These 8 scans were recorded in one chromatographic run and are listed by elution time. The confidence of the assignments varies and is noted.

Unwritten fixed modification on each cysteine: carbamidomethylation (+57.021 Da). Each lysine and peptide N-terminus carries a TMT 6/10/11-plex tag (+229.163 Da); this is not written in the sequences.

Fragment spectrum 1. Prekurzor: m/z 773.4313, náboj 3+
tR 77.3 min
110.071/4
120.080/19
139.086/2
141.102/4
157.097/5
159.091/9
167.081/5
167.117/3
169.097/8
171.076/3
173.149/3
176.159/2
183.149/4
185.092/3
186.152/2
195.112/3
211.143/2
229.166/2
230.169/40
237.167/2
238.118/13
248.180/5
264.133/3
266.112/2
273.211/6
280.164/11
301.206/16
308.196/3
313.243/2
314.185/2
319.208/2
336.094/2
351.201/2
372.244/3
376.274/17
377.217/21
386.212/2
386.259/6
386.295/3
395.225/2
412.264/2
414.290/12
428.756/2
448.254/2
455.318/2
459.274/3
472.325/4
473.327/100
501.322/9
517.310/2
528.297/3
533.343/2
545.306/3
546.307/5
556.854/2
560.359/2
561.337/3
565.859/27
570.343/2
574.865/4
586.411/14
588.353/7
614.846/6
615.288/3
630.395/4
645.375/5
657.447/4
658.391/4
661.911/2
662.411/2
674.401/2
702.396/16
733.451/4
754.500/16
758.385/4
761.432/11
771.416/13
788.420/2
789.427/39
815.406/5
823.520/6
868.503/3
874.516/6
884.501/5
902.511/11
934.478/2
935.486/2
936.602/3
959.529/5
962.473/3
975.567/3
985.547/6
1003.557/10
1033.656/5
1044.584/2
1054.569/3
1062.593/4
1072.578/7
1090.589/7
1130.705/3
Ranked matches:
- ALSSGGSITSPPLS[Phospho]PALPK, probability 99%
Mods: phosphorylation on S14 | Monoisotopic mass: 2317.2700 Da | Protein's organism: Homo sapiens | Measured neutral mass: 2317.272 Da
Fragment ions: internal PA-CO = 141.102 | internal SP-CO = 157.097 | internal SP-H2O = 167.081 | internal PP-CO = 167.117 | internal PA = 169.097 | internal PL-CO = 183.149 | internal SP = 185.092 | internal PP = 195.112 | internal PL = 211.143 | intact tag = 230.169 | y2++ = 237.167 | a1 = 273.211 | b1 = 301.206 | internal PPL = 308.196 | internal S[Phospho]PA = 336.094 | y1 = 376.274 | a2 = 386.295 | internal SPPL = 395.225 | y6-H3PO4++ = 412.264 | b2 = 414.290 | y2-H2O = 455.318 | y2 = 473.327 | b3 = 501.322 | a4 = 560.359 | y9-H3PO4++ = 565.859 | b4-H2O = 570.343 | y3 = 586.411 | b4 = 588.353 | y9++ = 614.846 | b5 = 645.375 | y4 = 657.447 | a6 = 674.401 | b6 = 702.396 | y5 = 754.500 | a7 = 761.432 | b7-H2O = 771.416 | b7 = 789.427 | y6-H3PO4 = 823.520 | a8 = 874.516 | b8-H2O = 884.501 | b8 = 902.511 | y7-H3PO4 = 936.602 | a9 = 975.567 | b9-H2O = 985.547 | b9 = 1003.557 | y8-H3PO4 = 1033.656 | a10 = 1062.593 | b10-H2O = 1072.578 | b10 = 1090.589 | y9-H3PO4 = 1130.705

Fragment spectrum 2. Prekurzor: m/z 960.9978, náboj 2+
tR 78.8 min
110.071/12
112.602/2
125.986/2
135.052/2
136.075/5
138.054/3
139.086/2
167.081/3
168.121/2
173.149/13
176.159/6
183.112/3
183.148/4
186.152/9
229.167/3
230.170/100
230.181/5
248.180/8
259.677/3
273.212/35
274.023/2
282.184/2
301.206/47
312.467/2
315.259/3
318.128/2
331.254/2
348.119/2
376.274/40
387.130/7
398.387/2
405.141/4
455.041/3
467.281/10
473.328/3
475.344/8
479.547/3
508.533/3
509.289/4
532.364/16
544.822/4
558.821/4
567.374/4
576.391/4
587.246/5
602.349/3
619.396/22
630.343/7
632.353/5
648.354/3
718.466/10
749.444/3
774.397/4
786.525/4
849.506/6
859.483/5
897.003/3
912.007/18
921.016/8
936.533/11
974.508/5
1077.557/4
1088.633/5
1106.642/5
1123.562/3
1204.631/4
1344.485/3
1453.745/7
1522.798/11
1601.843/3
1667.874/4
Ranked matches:
- APSYS[Phospho]GLSMVSGVK, probability 90%
- APS[Phospho]YSGLSMVSGVK, probability 10%
Mods: phosphorylation on S5 | Monoisotopic mass: 1919.9833 Da | Protein's organism: Homo sapiens | Measured neutral mass: 1919.981 Da
Fragment ions (best match): imm. Y = 136.075 | intact tag = 230.170 | a1 = 273.212 | b1 = 301.206 | y1 = 376.274 | b3-H2O = 467.281 | y2 = 475.344 | y3 = 532.364 | y9-H2O++ = 544.822 | y4 = 619.396 | b4-H2O = 630.343 | b4 = 648.354 | y5 = 718.466 | b6-H3PO4 = 774.397 | y6 = 849.506 | prec-H3PO4++ = 912.007 | y7 = 936.533 | b8-H3PO4 = 974.508 | y9-H2O = 1088.633 | y9 = 1106.642 | b10-H3PO4 = 1204.631 | y13-H3PO4 = 1522.798

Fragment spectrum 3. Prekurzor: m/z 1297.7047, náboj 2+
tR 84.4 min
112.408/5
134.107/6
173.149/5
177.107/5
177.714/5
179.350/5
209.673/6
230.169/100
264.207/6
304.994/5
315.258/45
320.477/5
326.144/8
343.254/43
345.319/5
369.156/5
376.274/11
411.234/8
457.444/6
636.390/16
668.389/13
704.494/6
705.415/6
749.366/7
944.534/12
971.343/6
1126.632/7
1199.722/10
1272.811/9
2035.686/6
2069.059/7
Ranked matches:
- IPGGNIYIS[Phospho]PLKS[Phospho]PYK, probability 90%
Mods: phosphorylation on S9 and phosphorylation on S13 | Monoisotopic mass: 2593.3931 Da | Protein's organism: Homo sapiens | Measured neutral mass: 2593.395 Da
Fragment ions: intact tag = 230.169 | a1 = 315.258 | internal PGGN = 326.144 | b1 = 343.254 | y1 = 376.274 | y3 = 636.390 | b5 = 668.389 | y4-H3PO4 = 705.415 | b7 = 944.534 | b9-H3PO4 = 1126.632 | y7-H3PO4 = 1272.811

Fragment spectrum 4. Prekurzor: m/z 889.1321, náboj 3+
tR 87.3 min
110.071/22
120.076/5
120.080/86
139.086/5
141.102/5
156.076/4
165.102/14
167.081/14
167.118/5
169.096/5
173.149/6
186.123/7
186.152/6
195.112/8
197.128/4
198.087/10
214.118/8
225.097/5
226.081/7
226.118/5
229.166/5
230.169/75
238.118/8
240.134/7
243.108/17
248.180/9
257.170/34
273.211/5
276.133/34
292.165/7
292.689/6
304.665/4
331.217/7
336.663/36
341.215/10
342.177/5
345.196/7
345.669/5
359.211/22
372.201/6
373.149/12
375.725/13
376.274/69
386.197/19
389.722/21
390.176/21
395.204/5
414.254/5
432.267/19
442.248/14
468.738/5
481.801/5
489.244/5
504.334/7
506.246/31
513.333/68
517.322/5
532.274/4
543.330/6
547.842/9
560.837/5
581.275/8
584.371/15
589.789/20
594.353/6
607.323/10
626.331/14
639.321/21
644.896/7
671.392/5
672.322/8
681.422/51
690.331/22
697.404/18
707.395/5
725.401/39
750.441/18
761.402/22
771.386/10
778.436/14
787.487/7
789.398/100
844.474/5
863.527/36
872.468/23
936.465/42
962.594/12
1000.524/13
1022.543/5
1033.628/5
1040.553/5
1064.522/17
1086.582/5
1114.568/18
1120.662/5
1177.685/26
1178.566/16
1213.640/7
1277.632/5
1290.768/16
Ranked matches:
- EM[Oxidation]PSVFQNVLGSAVLS[Phospho]PAHK, probability 99%
Mods: oxidation on M2 and phosphorylation on S16 | Monoisotopic mass: 2664.3752 Da | Protein's organism: Homo sapiens | Measured neutral mass: 2664.374 Da
Fragment ions: imm. H = 110.071 | imm. F = 120.080 | internal PA-CO = 141.102 | internal PA = 169.096 | internal NV-CO = 186.123 | internal NV = 214.118 | intact tag = 230.169 | internal QN = 243.108 | y2++ = 257.170 | internal FQ = 276.133 | y3++ = 292.689 | a1 = 331.217 | y4++ = 341.215 | internal QNV = 342.177 | b1 = 359.211 | y5-H3PO4++ = 375.725 | y1 = 376.274 | internal FQN = 390.176 | y6-H3PO4++ = 432.267 | b2-CH4SO = 442.248 | y7-H3PO4++ = 481.801 | internal VFQN = 489.244 | b2 = 506.246 | y2 = 513.333 | y8-H3PO4++ = 517.322 | y9-H3PO4++ = 560.837 | y3 = 584.371 | b4-CH4SO = 626.331 | b4-H2O = 672.322 | y4 = 681.422 | b4 = 690.331 | b5-CH4SO = 725.401 | y5-H3PO4 = 750.441 | a5 = 761.402 | b5-H2O = 771.386 | b5 = 789.398 | y6-H3PO4 = 863.527 | b6-CH4SO = 872.468 | b6 = 936.465 | y7-H3PO4 = 962.594 | b7-CH4SO = 1000.524 | y8-H3PO4 = 1033.628 | b7 = 1064.522 | b8-CH4SO = 1114.568 | y9-H3PO4 = 1120.662 | y10-H3PO4 = 1177.685 | b8 = 1178.566 | b9-CH4SO = 1213.640 | b9 = 1277.632 | y11-H3PO4 = 1290.768

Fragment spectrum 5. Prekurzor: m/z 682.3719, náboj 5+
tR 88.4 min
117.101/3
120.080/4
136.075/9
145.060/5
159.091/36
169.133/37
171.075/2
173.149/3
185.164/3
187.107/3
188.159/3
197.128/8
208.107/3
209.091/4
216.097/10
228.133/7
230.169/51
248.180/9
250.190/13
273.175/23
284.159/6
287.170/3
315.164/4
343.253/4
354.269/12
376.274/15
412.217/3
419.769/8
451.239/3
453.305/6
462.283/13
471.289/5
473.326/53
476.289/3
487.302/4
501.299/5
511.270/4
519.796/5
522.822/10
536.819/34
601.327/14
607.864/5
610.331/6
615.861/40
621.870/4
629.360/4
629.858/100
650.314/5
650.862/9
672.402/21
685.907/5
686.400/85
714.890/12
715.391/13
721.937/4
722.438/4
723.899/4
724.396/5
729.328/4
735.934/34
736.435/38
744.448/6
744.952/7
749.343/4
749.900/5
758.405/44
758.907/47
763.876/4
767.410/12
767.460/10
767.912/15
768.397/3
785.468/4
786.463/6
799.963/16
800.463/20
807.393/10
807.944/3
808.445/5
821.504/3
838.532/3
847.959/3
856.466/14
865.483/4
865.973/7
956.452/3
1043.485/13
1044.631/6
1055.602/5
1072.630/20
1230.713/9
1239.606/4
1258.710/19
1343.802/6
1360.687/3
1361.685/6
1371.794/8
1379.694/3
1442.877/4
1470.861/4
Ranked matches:
- LIRPEYAWIVQPVSGAVYDRPGAS[Phospho]PK, probability 99%
Mods: phosphorylation on S24 | Monoisotopic mass: 3406.8208 Da | Protein's organism: Homo sapiens | Measured neutral mass: 3406.823 Da
Fragment ions: imm. Y = 136.075 | internal SG = 145.060 | imm. W = 159.091 | internal PV-CO = 169.133 | internal VS = 187.107 | internal PV = 197.128 | internal SGA = 216.097 | internal VQ = 228.133 | intact tag = 230.169 | internal PVS = 284.159 | internal VSGA = 315.164 | b1 = 343.253 | y1 = 376.274 | internal QPVS = 412.217 | b5++ = 419.769 | y7-H3PO4++ = 462.283 | y2 = 473.326 | b6++ = 501.299 | y7++ = 511.270 | y8-H3PO4++ = 519.796 | b7++ = 536.819 | y9-H3PO4++ = 601.327 | b8++ = 629.858 | y9++ = 650.314 | y10-H3PO4++ = 650.862 | b9++ = 686.400 | y12-H3PO4++ = 714.890 | y12-H3PO4++ M+1 = 715.391 | b10++ = 735.934 | b10++ M+1 = 736.435 | y13-H3PO4++ = 758.405 | y13-H3PO4++ M+1 = 758.907 | y12++ = 763.876 | y6-H3PO4 = 767.460 | b11++ = 799.963 | b11++ M+1 = 800.463 | y13++ = 807.393 | y14-H3PO4++ = 807.944 | y14-H3PO4++ M+1 = 808.445 | b5-NH3 = 821.504 | b5 = 838.532 | y15-H3PO4++ = 856.466 | a7 = 1044.631 | b7-NH3 = 1055.602 | b7 = 1072.630 | a8 = 1230.713 | b8 = 1258.710 | a9 = 1343.802 | b9 = 1371.794 | b10 = 1470.861

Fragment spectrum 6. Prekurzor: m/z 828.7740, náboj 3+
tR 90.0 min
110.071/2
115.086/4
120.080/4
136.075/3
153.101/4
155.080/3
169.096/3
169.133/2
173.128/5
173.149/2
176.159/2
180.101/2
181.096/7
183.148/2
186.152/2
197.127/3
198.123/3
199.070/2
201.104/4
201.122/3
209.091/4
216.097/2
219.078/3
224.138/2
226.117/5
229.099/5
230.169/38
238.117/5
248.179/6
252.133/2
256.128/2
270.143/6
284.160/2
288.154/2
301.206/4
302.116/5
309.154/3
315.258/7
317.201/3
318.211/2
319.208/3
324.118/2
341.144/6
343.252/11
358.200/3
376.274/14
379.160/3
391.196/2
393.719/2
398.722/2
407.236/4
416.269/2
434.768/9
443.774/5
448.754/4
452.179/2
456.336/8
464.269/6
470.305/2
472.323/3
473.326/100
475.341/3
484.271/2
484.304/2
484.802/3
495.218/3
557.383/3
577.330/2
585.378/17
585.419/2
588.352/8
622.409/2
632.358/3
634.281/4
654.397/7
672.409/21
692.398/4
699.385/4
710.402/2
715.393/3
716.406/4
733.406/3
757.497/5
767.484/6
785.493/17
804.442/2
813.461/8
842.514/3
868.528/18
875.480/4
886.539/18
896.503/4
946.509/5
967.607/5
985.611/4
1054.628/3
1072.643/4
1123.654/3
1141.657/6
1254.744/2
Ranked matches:
- ILESITVSSLM[Oxidation]AT[Phospho]PQDPK, probability 99%
Mods: oxidation on M11 and phosphorylation on T13 | Monoisotopic mass: 2483.3000 Da | Protein's organism: Homo sapiens | Measured neutral mass: 2483.300 Da
Fragment ions: internal SI-CO = 173.128 | internal PQ-CO = 198.123 | internal SI = 201.122 | internal M[Oxidation]A = 219.078 | internal PQ = 226.117 | intact tag = 230.169 | internal TVS-H2O = 270.143 | internal TVS = 288.154 | a1 = 315.258 | internal PQD = 341.144 | b1 = 343.252 | y1 = 376.274 | y5-NH3++ = 398.722 | y5++ = 407.236 | y6-H3PO4++ = 448.754 | b2 = 456.336 | y2 = 473.326 | y7-H3PO4++ = 484.271 | a3 = 557.383 | b3 = 585.378 | y3 = 588.352 | b4-H2O = 654.397 | b4 = 672.409 | y4-NH3 = 699.385 | y4 = 716.406 | a5 = 757.497 | b5-H2O = 767.484 | b5 = 785.493 | y5 = 813.461 | b6-H2O = 868.528 | b6 = 886.539 | y6-H3PO4 = 896.503 | b7 = 985.611 | b8-H2O = 1054.628 | b8 = 1072.643 | b9-H2O = 1141.657 | b10-H2O = 1254.744

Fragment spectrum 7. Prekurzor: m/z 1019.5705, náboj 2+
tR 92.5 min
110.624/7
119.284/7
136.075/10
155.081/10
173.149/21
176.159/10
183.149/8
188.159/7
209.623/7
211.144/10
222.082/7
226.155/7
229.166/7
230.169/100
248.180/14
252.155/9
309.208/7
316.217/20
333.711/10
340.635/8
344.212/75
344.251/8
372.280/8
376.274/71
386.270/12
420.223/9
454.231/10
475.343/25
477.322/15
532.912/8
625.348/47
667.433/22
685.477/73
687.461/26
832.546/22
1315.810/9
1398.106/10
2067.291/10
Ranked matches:
- NPTT[Phospho]PSSVIFPLVK, probability 75%
- NPT[Phospho]TPSSVIFPLVK, probability 15%
Protein's organism: Homo sapiens | Measured neutral mass: 2037.126 Da
Fragment ions (best match): internal PL-CO = 183.149 | internal PL = 211.144 | intact tag = 230.169 | a1 = 316.217 | b1 = 344.212 | y1 = 376.274 | y2 = 475.343 | b4-H3PO4 = 625.348 | y4 = 685.477 | y5 = 832.546 | y10 = 1315.810

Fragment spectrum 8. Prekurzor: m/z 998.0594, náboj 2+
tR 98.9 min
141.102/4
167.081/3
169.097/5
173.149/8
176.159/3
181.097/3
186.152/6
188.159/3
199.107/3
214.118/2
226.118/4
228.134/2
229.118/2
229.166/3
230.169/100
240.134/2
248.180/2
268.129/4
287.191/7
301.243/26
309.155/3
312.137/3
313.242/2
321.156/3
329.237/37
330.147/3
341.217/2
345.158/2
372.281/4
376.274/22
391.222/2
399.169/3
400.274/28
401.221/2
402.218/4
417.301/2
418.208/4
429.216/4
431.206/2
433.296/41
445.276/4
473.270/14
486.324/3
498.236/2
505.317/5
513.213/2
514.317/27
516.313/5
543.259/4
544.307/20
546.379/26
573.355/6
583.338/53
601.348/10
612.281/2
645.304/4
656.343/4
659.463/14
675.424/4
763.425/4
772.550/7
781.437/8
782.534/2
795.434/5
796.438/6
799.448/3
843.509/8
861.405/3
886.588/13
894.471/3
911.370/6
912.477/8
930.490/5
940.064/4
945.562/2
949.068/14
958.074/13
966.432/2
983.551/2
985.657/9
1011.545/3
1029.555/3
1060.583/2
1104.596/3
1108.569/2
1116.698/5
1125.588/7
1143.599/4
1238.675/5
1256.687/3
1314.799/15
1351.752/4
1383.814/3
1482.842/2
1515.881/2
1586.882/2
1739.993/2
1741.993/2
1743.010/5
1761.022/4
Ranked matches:
- VANS[Phospho]PTMVNLLLGK, probability 98%
Mods: phosphorylation on S4 | Monoisotopic mass: 1994.1041 Da | Protein's organism: Homo sapiens | Measured neutral mass: 1994.104 Da
Fragment ions: internal PT-H2O = 181.097 | internal PT = 199.107 | internal VN = 214.118 | internal NL = 228.134 | intact tag = 230.169 | a1 = 301.243 | internal PTM-H2O = 312.137 | b1 = 329.237 | internal PTM = 330.147 | internal NLL = 341.217 | internal MVN = 345.158 | a2 = 372.281 | y1 = 376.274 | b2 = 400.274 | internal PTMV = 429.216 | y2 = 433.296 | a3 = 486.324 | b3 = 514.317 | internal PTMVN = 543.259 | y3 = 546.379 | b4-H3PO4 = 583.338 | internal PTMVNL = 656.343 | y4 = 659.463 | y5 = 772.550 | b6-H3PO4 = 781.437 | b6-H2O = 861.405 | y6 = 886.588 | b7-H3PO4 = 912.477 | prec-H3PO4++ = 949.068 | y7 = 985.657 | b8-H3PO4 = 1011.545 | y8 = 1116.698 | b9-H3PO4 = 1125.588 | b10-H3PO4 = 1238.675 | y10 = 1314.799 | b11-H3PO4 = 1351.752 | y11-H3PO4 = 1383.814

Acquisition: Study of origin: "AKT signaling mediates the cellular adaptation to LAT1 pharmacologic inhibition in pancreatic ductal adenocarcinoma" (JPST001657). Sample: Homo sapiens. Digested with trypsin. Spectrometer: Q Exactive.